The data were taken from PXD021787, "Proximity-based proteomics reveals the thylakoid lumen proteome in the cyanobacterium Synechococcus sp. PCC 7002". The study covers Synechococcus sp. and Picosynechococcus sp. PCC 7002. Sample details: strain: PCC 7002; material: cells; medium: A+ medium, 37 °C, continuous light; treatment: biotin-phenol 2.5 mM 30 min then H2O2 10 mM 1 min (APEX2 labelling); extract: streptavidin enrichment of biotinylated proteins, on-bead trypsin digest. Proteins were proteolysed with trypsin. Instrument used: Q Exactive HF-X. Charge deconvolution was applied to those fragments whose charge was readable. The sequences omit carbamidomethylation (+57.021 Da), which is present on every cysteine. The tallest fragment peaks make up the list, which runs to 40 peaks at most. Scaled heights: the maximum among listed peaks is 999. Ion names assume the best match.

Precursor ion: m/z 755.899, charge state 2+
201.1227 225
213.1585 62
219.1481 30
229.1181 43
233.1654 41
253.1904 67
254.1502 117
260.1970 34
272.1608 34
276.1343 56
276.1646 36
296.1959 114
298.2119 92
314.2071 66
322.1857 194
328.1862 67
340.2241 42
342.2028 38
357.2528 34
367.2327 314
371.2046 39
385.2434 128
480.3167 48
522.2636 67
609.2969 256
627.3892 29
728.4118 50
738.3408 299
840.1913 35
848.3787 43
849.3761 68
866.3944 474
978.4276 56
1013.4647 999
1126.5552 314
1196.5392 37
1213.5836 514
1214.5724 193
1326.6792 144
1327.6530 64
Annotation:
y2 +FR 322.19
y4 +AE 522.26
y5 +S 609.30
y6 +E 738.34
y7 +Q 866.39
y8 +F 1013.46
y9 +L 1126.56
y10 +S 1213.58
y11 +L 1326.68
b3 +ALL 298.21
b4 +S 385.24
y7-18 848.38
y7-17 849.38
y10-17 1196.54
b4-18 367.23
b5-18 480.32
b6-18 627.39
internal LS 201.12
internal FQ 276.13
internal LLS-18 296.20
internal LLS 314.21
Possible sequences:
- ALLSLFQESAEFR [99%]
Mods: none
Formula: C69H107N17O21
Calculated mass: 1509.7827 Da
Matched intensity: 81%
Observed mass: 1509.783 Da